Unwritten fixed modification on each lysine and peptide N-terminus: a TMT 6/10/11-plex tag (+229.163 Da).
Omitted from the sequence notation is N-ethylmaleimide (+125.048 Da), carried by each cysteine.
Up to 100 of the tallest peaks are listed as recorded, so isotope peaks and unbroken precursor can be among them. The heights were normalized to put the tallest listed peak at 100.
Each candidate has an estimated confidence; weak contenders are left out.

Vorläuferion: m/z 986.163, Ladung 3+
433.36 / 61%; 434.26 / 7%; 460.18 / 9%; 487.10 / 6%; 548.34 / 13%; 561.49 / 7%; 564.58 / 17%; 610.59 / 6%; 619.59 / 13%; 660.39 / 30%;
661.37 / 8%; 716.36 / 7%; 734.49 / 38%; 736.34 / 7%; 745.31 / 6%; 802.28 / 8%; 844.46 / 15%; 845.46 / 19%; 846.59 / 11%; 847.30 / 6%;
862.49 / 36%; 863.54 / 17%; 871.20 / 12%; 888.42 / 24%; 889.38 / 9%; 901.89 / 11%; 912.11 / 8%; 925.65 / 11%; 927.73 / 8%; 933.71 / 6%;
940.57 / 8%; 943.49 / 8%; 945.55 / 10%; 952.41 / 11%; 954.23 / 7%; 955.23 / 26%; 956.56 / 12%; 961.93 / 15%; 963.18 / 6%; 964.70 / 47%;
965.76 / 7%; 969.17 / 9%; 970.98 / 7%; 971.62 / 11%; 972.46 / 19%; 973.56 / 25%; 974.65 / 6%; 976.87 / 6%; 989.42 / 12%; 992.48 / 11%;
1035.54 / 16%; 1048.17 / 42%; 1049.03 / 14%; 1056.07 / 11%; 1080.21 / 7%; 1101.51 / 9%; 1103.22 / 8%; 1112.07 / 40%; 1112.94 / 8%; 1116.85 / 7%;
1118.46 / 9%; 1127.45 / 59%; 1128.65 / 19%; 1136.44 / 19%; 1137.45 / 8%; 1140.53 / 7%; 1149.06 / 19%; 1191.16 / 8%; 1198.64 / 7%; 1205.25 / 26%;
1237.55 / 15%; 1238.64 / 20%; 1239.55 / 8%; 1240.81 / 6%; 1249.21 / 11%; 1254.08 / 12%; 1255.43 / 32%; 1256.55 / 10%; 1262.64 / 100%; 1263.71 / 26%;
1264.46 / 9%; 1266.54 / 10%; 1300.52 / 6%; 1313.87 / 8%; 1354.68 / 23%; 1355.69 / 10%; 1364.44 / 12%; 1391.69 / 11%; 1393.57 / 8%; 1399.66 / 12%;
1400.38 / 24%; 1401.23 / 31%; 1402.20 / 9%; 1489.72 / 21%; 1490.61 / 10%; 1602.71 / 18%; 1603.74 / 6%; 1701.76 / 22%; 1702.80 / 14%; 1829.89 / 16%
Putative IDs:
  TETVCTFQD[Dehydrated]GALVQHQQWDGK (prob. 0.85)
Modifications: dehydration on D9
Elemental formula: C125[13C]8H200N32[15N]2O40S
Monoisotopic mass: 2955.4591 Da
Share of listed intensity explained: 62%
Source protein: Fatty acid-binding protein 5 (Fabp5, Q05816)
Position in protein: 83-103
Neutral mass: 2955.467 Da
Residues the ladder does not order: D9-A11, H15-Q16, G20-K21
Fragment matches:
1262.64 b19++
433.36 y2+
1127.45 y7+
1048.17 b16++
1112.07 b17++
734.49 y4+ or y10++
862.49 y5+
1255.43 y8+
660.39 b4+
1205.25 b18++
973.56 y6-NH3+
888.42 b5+
1354.68 y9+
1701.76 b13+
1489.72 b11+
1238.64 y8-NH3+
972.46 y6-H2O+ or b6-NH3+
1136.44 b7+
1149.06 y17++
845.46 y5-NH3+
1602.71 b12+
863.54 y5+ 13C
1829.89 b14+
1237.55 y8-H2O+
844.46 y5-H2O+
1702.80 b13+ 13C
548.34 y3+
989.42 b6+
1249.21 y19++
846.59 y5-NH3+ 13C
1355.69 y9+ 13C
1256.55 y8+ 13C
1490.61 b11+ 13C
1118.46 b7-H2O+
460.18 b2+
889.38 b5+ 13C
661.37 b4+ 13C
1239.55 y8-NH3+ 13C
1103.22 b17-H2O++
1313.87 y20++
1137.45 b7+ 13C
716.36 y4-H2O+
434.26 y2+ 13C
1198.64 y18++
561.49 b3+
736.34 b11-H2O++
1603.74 b12+ 13C
745.31 b11++
847.30 y13++
974.65 y6-NH3+ 13C

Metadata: The sample was obtained from Mus musculus. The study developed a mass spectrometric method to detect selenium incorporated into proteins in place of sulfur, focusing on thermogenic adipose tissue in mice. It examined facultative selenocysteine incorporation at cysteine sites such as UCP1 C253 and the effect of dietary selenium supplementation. Proteolytic enzyme: trypsin. Note that the data were acquired on LTQ Orbitrap Velos with CID fragmentation. MS2 resolution: low (0.5 m/z tolerance).